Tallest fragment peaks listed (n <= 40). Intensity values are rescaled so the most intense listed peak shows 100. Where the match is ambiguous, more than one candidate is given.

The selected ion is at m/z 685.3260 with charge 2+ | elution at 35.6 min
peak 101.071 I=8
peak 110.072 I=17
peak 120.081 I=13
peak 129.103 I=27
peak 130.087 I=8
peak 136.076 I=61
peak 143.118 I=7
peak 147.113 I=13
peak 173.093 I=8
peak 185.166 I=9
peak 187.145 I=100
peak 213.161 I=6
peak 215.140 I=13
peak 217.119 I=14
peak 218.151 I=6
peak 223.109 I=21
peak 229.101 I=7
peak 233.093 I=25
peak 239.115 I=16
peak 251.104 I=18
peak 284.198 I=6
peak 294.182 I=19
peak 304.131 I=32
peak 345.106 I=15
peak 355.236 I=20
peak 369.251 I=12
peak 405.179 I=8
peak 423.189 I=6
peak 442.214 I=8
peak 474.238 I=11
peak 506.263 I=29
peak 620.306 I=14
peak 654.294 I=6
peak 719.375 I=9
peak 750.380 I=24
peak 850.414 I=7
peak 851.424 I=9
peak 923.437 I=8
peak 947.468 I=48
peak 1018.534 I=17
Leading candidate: YSATPMVNPDFK
Assignment confidence: 0.99
Chemical formula: C62H92N14O19S
Stretches of unproven order: Y1-S2, A3-T4, P9-D10
Peaks accounted for:
peak 101.071 I=8 ?
peak 110.072 I=17 ?
peak 120.081 I=13 immonium F
peak 129.103 I=27 y1-18
peak 130.087 I=8 y1-17
peak 136.076 I=61 immonium Y
peak 143.118 I=7 ?
peak 147.113 I=13 y1
peak 173.093 I=8 internal AT
peak 185.166 I=9 ?
peak 187.145 I=100 ?
peak 213.161 I=6 ?
peak 215.140 I=13 ?
peak 217.119 I=14 ?
peak 218.151 I=6 ?
peak 223.109 I=21 a2
peak 229.101 I=7 internal PM
peak 233.093 I=25 b2-18
peak 239.115 I=16 ?
peak 251.104 I=18 b2
peak 284.198 I=6 ?
peak 294.182 I=19 y2
peak 304.131 I=32 b3-18
peak 345.106 I=15 ?
peak 355.236 I=20 ?
peak 369.251 I=12 ?
peak 405.179 I=8 b4-18
peak 423.189 I=6 b4
peak 442.214 I=8 internal PMVN
peak 474.238 I=11 y8^2
peak 506.263 I=29 y4
peak 620.306 I=14 y5
peak 654.294 I=6 internal PMVNPD
peak 719.375 I=9 y6
peak 750.380 I=24 ?
peak 850.414 I=7 y7
peak 851.424 I=9 ?
peak 923.437 I=8 ?
peak 947.468 I=48 y8
peak 1018.534 I=17 ?

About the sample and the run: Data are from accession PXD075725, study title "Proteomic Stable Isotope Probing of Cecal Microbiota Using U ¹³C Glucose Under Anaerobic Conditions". Conditions of this sample: organism: mouse cecal microbiota; treatment: 100% U-13C glucose labelling; medium: deoxygenated M9 medium with 0.3 g/L sodium thioglycolate; setting: anaerobic incubation. Digestion was done with trypsin. The instrument in this experiment was Orbitrap Fusion Lumos; ions were fragmented by HCD.